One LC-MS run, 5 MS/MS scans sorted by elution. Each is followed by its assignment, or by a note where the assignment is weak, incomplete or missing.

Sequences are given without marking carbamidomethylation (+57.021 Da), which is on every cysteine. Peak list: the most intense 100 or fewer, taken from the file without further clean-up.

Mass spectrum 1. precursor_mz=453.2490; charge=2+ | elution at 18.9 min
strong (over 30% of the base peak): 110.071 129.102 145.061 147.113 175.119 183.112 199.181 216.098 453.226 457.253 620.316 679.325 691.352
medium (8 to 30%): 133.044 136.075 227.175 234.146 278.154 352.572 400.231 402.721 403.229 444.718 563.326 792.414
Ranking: no confident match

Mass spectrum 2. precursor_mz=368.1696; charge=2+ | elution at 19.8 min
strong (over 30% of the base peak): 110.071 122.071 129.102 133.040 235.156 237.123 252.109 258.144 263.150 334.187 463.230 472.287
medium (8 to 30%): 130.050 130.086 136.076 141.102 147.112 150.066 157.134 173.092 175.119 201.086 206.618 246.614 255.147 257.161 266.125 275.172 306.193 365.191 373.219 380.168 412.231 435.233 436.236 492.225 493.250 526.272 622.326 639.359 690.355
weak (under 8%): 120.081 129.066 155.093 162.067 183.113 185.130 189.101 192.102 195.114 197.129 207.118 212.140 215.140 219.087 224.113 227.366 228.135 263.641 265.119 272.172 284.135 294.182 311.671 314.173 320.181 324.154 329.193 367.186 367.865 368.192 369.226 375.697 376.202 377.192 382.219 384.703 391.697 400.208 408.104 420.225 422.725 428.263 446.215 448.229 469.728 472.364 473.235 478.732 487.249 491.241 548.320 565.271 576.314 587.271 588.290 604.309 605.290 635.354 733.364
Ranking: no reliable match

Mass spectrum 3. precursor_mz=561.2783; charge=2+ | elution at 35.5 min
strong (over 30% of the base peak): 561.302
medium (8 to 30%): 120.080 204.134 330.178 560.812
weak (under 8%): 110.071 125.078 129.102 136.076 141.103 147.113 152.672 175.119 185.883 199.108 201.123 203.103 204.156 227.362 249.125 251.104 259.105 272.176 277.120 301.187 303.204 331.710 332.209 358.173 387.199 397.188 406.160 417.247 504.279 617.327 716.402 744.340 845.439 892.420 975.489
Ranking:
1. FEEVDVVER - 0.75
2. something else - 0.25
Annotation:
m/z 120.080: immonium F
m/z 175.119: y1+
m/z 249.125: a2+
m/z 259.105: b2-H2O+
m/z 277.120: b2+
m/z 406.160: b3+
m/z 617.327: y5+
m/z 716.402: y6+
m/z 845.439: y7+

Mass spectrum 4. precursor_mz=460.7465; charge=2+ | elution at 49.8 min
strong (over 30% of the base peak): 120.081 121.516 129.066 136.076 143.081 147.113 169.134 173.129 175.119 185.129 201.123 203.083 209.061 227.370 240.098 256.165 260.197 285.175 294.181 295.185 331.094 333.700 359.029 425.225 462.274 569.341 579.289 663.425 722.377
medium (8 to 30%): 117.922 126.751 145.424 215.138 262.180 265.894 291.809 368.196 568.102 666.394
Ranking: unidentified

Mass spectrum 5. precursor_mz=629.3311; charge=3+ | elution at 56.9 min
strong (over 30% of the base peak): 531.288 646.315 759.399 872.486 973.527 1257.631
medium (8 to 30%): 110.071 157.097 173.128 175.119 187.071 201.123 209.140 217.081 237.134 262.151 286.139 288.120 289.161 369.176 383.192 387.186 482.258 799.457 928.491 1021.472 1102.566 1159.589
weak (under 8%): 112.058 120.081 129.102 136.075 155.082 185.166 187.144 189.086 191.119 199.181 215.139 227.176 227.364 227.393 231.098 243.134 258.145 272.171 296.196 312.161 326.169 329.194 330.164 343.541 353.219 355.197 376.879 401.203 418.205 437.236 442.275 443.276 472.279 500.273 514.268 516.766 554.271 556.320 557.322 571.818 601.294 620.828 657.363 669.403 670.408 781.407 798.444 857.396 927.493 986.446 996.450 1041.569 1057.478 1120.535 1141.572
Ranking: unassigned
Part of the spectrum fits: TDLEELNLGPR/2 at m/z 628.83, with y1+ 175.119, b2+ 217.081, y2+ 272.171, y3+ 329.194, b3+ 330.164, y4+ 442.275, y5+ 556.320, y6+ 669.403, y7+ 798.444, y8+ 927.493

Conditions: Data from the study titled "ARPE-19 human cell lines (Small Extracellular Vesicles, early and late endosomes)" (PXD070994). The biological source of the sample is Homo sapiens. Conditions of this sample: strain: ARPE-19; material: late endosomes; genotype: wild type. enzyme=trypsin. The measurements were made on Q Exactive HF.